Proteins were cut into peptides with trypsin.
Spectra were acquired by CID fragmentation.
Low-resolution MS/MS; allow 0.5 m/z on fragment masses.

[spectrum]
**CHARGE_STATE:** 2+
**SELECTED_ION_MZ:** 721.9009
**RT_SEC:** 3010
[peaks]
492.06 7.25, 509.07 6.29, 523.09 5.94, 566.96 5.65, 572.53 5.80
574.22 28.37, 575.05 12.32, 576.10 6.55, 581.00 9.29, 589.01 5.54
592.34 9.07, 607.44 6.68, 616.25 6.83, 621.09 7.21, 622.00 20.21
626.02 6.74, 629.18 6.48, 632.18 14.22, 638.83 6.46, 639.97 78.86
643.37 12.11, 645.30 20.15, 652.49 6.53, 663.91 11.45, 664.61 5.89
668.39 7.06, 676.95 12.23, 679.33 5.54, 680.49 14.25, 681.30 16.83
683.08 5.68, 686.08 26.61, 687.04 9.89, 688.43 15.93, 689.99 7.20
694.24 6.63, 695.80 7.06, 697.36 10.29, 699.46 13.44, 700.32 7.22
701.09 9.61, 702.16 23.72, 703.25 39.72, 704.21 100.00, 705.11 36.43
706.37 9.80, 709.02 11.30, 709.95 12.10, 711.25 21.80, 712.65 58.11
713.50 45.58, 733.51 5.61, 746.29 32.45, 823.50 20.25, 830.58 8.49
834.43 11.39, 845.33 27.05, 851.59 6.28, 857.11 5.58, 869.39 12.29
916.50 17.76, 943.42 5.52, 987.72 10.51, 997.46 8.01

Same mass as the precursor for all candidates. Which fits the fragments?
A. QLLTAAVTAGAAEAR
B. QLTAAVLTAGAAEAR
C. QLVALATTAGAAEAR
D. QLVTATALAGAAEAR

A; QLLTAAVTAGAAEAR. The b and y ions that match come to 9 for A, 6 for B, 6 for C and 4 for D.

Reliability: firm, 99%
Fragment matches: 574.22 is y6; 645.30 is y7; 746.29 is y8; 845.33 is y9; 916.50 is y10; 697.36 is b7; 869.39 is b9; 997.46 is b11; 679.33 is b7-18; 712.65 is p-18^2; 575.05 is y6 M+1